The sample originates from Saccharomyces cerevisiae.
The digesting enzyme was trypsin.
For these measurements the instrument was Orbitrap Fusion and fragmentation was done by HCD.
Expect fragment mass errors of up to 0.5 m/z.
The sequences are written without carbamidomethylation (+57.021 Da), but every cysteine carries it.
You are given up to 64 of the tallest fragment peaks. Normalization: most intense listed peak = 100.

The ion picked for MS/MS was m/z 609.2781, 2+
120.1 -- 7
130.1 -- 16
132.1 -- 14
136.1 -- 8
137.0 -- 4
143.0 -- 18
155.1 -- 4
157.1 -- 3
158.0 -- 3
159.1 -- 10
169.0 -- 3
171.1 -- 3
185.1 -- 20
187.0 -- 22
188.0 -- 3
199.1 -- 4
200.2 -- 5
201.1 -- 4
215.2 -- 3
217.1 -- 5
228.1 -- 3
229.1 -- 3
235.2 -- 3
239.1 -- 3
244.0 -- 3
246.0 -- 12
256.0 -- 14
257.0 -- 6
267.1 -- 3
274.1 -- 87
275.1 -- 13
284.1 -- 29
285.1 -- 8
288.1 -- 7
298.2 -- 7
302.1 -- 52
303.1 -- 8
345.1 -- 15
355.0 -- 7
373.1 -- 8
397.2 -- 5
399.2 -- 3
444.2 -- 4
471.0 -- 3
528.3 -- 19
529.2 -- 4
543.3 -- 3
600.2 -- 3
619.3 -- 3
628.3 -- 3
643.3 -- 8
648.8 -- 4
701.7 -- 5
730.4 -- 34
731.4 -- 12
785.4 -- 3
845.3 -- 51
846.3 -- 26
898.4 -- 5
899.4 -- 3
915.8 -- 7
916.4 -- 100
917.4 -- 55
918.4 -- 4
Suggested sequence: DWADSDMVIR(+10) [0.99]
Mods: a heavy SILAC label on R10
Chemical formula: C45[13C]6H78N10[15N]4O18S
Mass error: -0.4 ppm
Share of listed intensity explained: 67%
Cleavages seen: 8 of 9
Protein: Histidine--tRNA ligase, mitochondrial (HTS1, P07263)
Taxon: Saccharomyces cerevisiae
Ions assigned:
120.1 -- 7 unassigned
130.1 -- 16 unassigned
132.1 -- 14 unassigned
136.1 -- 8 unassigned
137.0 -- 4 unassigned
143.0 -- 18 unassigned
155.1 -- 4 unassigned
157.1 -- 3 unassigned
158.0 -- 3 unassigned
159.1 -- 10 W immonium
169.0 -- 3 unassigned
171.1 -- 3 unassigned
185.1 -- 20 y1
187.0 -- 22 unassigned
188.0 -- 3 unassigned
199.1 -- 4 unassigned
200.2 -- 5 unassigned
201.1 -- 4 unassigned
215.2 -- 3 unassigned
217.1 -- 5 unassigned
228.1 -- 3 unassigned
229.1 -- 3 unassigned
235.2 -- 3 unassigned
239.1 -- 3 unassigned
244.0 -- 3 unassigned
246.0 -- 12 unassigned
256.0 -- 14 unassigned
257.0 -- 6 unassigned
267.1 -- 3 unassigned
274.1 -- 87 a2
275.1 -- 13 unassigned
284.1 -- 29 b2-H2O
285.1 -- 8 unassigned
288.1 -- 7 unassigned
298.2 -- 7 y2
302.1 -- 52 b2
303.1 -- 8 unassigned
345.1 -- 15 a3
355.0 -- 7 unassigned
373.1 -- 8 b3
397.2 -- 5 y3
399.2 -- 3 unassigned
444.2 -- 4 unassigned
471.0 -- 3 unassigned
528.3 -- 19 y4
529.2 -- 4 y4 iso1
543.3 -- 3 unassigned
600.2 -- 3 unassigned
619.3 -- 3 unassigned
628.3 -- 3 unassigned
643.3 -- 8 y5
648.8 -- 4 unassigned
701.7 -- 5 unassigned
730.4 -- 34 y6
731.4 -- 12 y6 iso1
785.4 -- 3 unassigned
845.3 -- 51 y7
846.3 -- 26 y7 iso1
898.4 -- 5 y8-H2O
899.4 -- 3 unassigned
915.8 -- 7 unassigned
916.4 -- 100 y8
917.4 -- 55 y8 iso1
918.4 -- 4 unassigned